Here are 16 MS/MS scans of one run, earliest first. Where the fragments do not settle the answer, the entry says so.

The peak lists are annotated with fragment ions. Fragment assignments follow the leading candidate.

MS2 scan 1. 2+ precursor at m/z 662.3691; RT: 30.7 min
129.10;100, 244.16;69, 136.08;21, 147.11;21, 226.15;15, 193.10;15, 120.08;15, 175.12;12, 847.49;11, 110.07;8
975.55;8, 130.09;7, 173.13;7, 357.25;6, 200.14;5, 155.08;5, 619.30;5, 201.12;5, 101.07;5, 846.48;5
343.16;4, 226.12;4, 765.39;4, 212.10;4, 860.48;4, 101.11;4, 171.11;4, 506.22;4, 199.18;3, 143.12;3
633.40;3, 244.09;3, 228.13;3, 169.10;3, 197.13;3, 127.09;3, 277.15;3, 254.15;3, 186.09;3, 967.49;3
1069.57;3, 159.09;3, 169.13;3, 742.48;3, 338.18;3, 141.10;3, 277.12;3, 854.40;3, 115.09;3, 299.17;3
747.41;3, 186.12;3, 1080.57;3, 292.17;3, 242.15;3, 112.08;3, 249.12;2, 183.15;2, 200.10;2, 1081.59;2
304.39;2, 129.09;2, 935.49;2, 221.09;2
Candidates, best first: no confident match

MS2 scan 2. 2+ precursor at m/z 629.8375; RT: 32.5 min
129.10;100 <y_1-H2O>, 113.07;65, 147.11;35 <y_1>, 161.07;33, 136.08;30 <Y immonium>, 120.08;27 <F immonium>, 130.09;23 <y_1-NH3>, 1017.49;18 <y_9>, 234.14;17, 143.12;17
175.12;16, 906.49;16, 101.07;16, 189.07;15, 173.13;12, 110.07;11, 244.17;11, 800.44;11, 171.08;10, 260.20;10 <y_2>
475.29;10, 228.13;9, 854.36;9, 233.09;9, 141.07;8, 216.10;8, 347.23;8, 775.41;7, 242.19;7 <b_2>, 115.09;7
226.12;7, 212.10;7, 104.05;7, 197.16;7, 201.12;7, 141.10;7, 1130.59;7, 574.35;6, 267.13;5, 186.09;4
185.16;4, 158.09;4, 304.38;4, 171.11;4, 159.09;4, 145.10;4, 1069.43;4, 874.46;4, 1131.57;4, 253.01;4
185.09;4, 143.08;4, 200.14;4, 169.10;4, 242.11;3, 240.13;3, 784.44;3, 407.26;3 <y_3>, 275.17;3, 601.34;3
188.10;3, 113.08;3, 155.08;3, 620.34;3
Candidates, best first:
- KLSDASYSFLK [moderate, 75%]

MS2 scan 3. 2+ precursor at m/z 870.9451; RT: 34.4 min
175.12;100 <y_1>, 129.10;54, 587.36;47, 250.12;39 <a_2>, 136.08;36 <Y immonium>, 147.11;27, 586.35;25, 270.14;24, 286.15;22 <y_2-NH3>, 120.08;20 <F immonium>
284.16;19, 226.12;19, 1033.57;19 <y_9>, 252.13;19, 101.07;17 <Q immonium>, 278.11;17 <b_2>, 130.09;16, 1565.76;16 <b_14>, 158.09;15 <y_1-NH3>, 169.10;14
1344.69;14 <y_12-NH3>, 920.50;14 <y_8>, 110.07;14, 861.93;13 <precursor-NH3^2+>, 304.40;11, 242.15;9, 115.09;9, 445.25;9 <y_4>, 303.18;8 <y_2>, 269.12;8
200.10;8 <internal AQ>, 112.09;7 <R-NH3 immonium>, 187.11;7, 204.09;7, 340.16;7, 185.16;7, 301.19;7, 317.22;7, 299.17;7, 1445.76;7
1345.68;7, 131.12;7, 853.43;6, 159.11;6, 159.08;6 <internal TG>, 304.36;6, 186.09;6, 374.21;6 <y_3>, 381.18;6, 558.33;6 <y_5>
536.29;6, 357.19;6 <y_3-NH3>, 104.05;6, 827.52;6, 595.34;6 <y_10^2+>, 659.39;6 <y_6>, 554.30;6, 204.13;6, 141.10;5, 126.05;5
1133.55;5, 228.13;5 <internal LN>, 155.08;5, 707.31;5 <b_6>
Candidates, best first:
- NYTGDRLNFTLAAQR picked at isotope +1 [very high, 99%]
Cleavages seen: 10 of 14
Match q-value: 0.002
Residues whose order the peaks leave open: N1-Y2, T3-D5, N8-F9

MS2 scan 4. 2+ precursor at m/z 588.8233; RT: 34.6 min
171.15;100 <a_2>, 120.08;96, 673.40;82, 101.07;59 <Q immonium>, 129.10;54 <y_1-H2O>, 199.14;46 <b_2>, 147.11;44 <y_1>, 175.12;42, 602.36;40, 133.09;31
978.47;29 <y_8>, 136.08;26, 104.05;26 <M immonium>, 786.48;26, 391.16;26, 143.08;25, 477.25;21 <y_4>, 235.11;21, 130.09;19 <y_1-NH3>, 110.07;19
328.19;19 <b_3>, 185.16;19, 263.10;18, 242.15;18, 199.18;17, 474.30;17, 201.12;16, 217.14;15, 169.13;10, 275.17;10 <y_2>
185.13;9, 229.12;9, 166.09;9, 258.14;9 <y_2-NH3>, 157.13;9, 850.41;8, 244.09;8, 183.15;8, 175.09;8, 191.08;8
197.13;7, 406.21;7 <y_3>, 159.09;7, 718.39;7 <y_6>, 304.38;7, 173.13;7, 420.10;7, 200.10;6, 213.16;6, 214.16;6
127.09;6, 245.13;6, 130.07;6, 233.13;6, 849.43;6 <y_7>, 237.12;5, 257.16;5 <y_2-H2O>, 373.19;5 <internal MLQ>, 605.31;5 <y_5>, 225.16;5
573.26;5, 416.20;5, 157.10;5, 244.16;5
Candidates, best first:
- VVQ[Deamidated]MLQAMQK [moderate, 75%]
- VVQMLQAMQK picked at isotope +1 [very low, 15%]
Deamidation and a 13C precursor both add about 1 Da.

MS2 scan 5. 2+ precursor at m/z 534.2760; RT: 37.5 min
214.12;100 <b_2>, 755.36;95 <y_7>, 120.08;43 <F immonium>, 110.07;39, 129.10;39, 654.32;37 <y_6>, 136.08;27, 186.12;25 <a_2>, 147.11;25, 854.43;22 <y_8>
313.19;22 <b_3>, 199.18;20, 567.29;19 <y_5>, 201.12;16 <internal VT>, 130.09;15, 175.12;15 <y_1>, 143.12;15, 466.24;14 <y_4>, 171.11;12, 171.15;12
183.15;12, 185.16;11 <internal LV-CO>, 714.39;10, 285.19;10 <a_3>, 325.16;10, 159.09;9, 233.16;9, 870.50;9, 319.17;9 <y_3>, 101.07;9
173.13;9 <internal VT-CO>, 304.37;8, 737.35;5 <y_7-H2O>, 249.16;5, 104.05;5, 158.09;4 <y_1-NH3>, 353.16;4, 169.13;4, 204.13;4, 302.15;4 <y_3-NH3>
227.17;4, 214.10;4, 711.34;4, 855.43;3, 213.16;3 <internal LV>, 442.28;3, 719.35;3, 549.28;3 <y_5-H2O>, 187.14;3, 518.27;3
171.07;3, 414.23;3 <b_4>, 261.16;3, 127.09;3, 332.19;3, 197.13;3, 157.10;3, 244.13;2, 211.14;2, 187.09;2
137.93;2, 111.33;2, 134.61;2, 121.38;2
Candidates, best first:
- [Carbamyl]-GLVTSTFSGR [high, 85%]
Cleavages seen: 7 of 9
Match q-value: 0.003
Residues whose order the peaks leave open: G1-L2, S8-G9

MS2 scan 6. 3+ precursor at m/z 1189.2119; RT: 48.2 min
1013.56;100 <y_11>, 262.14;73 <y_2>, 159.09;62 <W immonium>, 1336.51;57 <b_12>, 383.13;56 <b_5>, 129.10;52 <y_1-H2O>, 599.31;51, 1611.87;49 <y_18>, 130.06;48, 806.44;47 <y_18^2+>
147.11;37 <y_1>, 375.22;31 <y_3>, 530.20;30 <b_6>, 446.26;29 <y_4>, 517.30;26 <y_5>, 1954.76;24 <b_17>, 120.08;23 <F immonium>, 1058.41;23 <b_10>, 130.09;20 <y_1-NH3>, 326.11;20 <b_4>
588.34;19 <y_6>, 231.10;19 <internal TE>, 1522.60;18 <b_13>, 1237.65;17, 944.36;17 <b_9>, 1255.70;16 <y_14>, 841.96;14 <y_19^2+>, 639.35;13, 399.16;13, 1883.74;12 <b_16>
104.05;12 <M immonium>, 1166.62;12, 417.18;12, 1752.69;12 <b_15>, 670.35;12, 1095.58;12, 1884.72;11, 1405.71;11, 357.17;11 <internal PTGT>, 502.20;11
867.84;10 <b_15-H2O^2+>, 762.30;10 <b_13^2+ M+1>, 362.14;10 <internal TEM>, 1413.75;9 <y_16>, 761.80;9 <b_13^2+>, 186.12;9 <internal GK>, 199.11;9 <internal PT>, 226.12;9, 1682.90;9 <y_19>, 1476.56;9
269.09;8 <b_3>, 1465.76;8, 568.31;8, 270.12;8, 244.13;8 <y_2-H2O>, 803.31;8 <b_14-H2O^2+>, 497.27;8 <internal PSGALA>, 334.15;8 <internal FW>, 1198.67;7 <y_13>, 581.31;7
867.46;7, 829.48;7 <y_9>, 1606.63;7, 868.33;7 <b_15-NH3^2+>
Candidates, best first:
- N[Ammonia-loss]NGGGFYNHNMFWTEMAPTGTGGKPSGALAAAIDK [very low, 35%]
- NN[Ammonia-loss]GGGFYNHNMFWTEMAPTGTGGKPSGALAAAIDK [very low, 35%]
These differ only in where the modification sits.

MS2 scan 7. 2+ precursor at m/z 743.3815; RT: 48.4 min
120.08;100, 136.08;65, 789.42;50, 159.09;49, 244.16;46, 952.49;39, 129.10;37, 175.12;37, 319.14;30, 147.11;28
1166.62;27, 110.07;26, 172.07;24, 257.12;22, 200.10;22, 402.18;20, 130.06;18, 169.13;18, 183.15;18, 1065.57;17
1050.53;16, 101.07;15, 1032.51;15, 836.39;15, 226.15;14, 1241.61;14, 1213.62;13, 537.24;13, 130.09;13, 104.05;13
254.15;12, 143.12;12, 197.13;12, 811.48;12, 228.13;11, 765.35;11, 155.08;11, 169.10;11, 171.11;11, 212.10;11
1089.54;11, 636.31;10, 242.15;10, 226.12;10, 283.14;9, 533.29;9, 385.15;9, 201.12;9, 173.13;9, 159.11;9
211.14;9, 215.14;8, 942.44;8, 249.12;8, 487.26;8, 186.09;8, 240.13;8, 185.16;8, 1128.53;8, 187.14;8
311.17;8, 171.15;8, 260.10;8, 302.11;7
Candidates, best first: unassigned

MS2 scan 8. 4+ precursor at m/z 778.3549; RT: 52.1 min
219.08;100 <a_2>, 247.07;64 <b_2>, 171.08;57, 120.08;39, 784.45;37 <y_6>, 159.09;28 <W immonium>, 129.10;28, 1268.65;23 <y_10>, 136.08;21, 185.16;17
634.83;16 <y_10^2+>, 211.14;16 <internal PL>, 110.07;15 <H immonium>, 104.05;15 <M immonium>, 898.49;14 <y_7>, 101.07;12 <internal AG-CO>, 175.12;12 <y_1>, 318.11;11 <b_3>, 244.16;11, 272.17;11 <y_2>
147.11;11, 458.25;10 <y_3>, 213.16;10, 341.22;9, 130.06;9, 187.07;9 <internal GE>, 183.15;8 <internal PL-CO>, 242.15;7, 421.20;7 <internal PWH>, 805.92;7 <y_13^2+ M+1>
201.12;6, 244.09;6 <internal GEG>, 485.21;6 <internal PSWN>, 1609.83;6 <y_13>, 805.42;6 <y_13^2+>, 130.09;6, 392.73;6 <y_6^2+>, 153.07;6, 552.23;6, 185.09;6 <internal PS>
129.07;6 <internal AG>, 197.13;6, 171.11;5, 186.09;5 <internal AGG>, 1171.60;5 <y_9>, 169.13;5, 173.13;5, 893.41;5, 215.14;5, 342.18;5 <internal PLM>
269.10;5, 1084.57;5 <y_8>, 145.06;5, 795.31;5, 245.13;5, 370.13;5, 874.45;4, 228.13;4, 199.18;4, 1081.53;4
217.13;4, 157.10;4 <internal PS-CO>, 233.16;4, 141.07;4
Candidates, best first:
- DMAGGAGEGGEPWHM[Oxidation]PLMPSWNPTKWPR picked at isotope +2 [low, 60%]
- DMAGGAGEGGEPW[Oxidation]HMPLMPSWNPTKWPR picked at isotope +2 [very low, 15%]
- DMAGGAGEGGEPWH[Oxidation]MPLMPSWNPTKWPR picked at isotope +2 [very low, 5%]
- DMAGGAGEGGEP[Oxidation]WHMPLMPSWNPTKWPR picked at isotope +2 [very low, 5%]
These differ only in where the modification sits.

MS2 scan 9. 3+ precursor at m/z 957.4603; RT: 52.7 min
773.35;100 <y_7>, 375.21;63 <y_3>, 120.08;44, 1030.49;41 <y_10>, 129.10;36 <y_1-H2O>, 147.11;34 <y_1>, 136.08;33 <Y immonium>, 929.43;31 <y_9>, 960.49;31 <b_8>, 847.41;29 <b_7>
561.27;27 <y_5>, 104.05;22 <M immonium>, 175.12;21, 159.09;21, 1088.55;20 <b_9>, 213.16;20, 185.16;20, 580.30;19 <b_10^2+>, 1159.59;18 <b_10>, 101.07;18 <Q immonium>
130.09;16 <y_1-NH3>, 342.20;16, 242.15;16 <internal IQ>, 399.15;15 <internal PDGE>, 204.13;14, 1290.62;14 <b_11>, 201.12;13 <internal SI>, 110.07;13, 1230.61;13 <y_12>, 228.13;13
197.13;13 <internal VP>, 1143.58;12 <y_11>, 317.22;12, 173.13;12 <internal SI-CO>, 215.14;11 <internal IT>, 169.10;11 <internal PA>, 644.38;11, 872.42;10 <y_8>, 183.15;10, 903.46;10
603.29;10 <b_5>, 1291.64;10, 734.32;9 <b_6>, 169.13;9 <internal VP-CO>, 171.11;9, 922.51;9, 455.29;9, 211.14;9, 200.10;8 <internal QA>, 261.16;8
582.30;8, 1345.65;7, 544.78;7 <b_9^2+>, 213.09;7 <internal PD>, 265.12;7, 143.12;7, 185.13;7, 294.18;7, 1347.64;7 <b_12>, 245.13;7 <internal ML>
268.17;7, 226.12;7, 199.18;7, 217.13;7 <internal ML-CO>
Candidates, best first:
- RPAYDMLIQAMGGSM[Oxidation]SITGVPDGEPMK picked at isotope +2 [high, 85%]
Cleavages seen: 17 of 26
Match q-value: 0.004
Residues whose order the peaks leave open: R1-D5, G13-M15, P21-D22, G23-E24, P25-M26

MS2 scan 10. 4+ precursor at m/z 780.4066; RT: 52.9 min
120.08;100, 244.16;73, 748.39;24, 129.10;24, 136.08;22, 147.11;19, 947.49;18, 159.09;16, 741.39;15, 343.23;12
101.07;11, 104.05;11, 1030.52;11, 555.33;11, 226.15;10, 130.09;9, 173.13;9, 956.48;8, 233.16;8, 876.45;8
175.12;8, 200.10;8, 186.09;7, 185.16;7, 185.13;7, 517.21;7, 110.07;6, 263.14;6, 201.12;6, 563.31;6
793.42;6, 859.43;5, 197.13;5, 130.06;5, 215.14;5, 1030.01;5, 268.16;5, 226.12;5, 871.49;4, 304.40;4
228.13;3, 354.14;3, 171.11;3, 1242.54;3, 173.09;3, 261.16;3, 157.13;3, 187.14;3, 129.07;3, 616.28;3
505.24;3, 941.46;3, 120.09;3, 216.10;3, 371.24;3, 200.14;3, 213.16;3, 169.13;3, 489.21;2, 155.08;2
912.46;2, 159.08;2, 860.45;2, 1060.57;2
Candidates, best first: unidentified

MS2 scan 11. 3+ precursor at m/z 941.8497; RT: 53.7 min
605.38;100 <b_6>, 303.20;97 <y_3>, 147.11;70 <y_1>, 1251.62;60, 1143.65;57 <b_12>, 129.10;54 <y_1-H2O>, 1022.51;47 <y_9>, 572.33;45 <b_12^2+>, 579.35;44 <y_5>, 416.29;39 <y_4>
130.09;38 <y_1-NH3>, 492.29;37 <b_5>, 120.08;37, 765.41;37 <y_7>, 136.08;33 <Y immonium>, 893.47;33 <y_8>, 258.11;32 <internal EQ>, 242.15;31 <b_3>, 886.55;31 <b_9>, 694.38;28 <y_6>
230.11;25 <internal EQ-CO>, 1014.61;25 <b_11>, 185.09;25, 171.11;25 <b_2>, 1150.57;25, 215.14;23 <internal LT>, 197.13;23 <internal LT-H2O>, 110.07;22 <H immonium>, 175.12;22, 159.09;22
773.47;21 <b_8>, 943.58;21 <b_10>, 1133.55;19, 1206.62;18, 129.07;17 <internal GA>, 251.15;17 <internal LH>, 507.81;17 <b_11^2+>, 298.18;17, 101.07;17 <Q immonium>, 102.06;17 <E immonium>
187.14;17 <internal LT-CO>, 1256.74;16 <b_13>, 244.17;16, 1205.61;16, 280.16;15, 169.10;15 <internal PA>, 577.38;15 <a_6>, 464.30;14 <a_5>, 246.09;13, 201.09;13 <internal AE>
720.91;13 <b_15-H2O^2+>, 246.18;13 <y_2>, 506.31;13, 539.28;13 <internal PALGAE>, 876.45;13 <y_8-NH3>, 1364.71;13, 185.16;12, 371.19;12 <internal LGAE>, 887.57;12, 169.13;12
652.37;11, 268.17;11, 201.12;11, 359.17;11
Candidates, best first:
- VAALHLPALGAELTTLTKEQADYIGVK picked at isotope +1 [high, 90%]
Cleavages seen: 19 of 26
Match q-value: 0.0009
Residues whose order the peaks leave open: V1-A2, L4-H5, P7-A8, T14-K18

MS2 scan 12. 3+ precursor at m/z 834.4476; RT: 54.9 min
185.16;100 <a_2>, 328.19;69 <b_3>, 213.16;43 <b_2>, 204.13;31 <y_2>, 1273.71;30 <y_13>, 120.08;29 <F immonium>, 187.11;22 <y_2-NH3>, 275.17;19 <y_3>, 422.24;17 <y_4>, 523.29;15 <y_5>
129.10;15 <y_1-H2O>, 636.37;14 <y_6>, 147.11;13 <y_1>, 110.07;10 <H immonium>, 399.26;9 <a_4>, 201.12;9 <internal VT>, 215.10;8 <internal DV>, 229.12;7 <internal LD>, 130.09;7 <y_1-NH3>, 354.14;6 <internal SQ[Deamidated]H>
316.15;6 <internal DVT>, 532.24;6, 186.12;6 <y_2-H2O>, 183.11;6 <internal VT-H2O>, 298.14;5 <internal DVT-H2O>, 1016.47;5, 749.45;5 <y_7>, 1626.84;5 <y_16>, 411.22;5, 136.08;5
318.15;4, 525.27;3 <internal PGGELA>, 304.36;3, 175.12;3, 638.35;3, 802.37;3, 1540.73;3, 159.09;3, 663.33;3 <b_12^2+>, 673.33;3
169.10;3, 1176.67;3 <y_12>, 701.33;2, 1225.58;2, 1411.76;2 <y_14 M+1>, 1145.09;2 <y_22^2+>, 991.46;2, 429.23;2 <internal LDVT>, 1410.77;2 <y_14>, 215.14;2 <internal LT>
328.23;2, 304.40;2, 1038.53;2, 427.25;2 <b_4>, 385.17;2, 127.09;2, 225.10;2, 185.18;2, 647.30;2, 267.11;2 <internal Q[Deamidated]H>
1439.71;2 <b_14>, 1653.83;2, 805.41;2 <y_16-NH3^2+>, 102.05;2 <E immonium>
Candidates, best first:
- VLDVTSFLSQ[Deamidated]HPGGELAILTFAGK [high, 95%]
Cleavages seen: 15 of 23
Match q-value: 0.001
Residues whose order the peaks leave open: V1-L2, T5-L8, S9-Q10, E15-A17

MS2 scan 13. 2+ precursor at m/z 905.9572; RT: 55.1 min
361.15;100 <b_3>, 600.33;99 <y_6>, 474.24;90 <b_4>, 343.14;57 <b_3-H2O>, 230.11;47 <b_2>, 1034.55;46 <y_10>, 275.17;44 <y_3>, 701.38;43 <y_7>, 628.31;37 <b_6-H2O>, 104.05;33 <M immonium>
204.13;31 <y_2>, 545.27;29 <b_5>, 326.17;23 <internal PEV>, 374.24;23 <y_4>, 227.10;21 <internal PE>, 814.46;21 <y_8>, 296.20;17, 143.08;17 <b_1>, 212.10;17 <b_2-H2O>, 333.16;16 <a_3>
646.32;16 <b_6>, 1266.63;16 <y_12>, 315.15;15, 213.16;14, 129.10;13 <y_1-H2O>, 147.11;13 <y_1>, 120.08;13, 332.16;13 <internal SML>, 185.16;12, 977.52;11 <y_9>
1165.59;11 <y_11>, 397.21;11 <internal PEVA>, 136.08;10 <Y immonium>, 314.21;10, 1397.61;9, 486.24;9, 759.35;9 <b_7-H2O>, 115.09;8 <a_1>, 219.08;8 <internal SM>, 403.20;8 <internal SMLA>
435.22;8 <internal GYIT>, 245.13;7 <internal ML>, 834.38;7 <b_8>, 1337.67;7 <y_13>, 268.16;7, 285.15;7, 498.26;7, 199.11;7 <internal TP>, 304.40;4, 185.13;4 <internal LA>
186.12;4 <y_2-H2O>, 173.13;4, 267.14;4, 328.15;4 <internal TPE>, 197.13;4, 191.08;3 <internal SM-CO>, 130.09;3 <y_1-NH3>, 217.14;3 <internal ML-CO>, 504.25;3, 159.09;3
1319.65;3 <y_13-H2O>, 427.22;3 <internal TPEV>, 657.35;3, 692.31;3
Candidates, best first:
- [Carbamyl]-VSMLATMGYITPEVAGK [high, 90%]
Cleavages seen: 15 of 16
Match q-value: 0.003
Residues whose order the peaks leave open: P12-E13

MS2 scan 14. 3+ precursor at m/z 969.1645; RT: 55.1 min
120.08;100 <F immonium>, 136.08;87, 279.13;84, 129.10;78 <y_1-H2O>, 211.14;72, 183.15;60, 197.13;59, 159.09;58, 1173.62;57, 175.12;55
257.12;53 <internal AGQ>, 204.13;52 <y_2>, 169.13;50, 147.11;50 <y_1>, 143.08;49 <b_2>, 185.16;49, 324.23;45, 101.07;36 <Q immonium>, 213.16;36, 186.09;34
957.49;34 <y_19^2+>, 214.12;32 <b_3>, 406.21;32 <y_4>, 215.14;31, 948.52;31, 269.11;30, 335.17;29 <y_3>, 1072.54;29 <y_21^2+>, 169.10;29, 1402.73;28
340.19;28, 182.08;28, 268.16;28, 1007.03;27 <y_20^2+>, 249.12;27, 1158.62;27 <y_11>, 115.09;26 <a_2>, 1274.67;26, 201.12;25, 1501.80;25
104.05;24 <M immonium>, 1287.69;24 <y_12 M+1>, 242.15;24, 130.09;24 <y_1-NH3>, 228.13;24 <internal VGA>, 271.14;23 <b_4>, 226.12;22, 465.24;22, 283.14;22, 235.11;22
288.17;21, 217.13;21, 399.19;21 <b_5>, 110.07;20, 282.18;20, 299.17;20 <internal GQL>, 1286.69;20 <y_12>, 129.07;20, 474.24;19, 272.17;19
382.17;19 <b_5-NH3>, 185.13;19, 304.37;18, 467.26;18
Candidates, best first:
- AAAGQLTFMVGAEDAALQSARPVLEAMGK picked at isotope +2 [high, 90%]
Cleavages seen: 13 of 28
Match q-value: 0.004
Residues whose order the peaks leave open: L6-F8, G11-L17, S19-E25

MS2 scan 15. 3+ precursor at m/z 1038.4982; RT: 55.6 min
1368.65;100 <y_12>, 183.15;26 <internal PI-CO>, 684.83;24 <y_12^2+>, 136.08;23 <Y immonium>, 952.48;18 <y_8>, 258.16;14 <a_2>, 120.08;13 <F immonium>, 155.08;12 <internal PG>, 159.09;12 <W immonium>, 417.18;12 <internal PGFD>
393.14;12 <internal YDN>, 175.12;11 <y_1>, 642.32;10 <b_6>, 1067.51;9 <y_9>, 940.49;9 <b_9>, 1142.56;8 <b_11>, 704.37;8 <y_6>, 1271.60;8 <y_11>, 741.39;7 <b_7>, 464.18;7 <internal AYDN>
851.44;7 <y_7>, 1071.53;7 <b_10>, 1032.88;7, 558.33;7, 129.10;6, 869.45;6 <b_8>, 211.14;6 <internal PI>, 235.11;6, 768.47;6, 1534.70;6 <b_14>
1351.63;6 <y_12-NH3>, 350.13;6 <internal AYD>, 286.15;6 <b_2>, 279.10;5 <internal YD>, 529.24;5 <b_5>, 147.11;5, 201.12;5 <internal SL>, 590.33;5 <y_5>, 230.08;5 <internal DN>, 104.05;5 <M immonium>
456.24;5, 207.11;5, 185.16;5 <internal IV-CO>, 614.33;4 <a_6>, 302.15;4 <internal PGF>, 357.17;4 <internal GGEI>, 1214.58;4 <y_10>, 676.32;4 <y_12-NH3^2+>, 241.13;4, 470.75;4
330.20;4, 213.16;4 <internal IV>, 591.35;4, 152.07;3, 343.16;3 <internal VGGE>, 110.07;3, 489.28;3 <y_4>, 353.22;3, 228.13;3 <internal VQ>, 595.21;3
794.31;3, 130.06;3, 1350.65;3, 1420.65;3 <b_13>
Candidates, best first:
- WVGGEIVQAMAYDNPIPGFDTFNTNSLR picked at isotope +1 [very high, 98%]
Cleavages seen: 20 of 27
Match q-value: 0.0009
Residues whose order the peaks leave open: W1-V2, G3-E5, Y12-D13, P15-I16, N25-L27

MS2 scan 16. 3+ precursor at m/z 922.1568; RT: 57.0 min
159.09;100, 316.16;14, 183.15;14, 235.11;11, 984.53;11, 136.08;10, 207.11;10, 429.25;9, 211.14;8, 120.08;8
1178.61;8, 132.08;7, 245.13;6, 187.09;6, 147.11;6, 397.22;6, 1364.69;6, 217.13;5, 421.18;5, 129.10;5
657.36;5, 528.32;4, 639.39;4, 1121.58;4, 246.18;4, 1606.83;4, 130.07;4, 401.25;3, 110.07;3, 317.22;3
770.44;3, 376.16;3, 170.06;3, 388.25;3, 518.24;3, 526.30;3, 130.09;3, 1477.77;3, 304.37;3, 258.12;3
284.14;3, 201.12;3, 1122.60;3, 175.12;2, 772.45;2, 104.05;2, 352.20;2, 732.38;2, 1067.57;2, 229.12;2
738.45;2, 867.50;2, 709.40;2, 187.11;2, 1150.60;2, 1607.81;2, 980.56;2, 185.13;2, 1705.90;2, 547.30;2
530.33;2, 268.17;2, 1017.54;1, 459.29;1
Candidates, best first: no peptide assigned

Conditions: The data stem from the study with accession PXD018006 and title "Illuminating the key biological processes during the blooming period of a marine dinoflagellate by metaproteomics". Biological source: Prorocentrum donghaiense. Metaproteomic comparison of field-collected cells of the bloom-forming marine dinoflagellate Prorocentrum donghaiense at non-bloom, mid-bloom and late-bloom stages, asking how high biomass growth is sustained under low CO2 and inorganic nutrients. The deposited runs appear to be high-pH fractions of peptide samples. The sample: material: cells (field phytoplankton); setting: coastal sea, dinoflagellate bloom area; extract: tryptic peptides, high-pH reversed-phase fraction. Peptides were produced with trypsin as the protease. These are HCD spectra acquired on Q Exactive HF.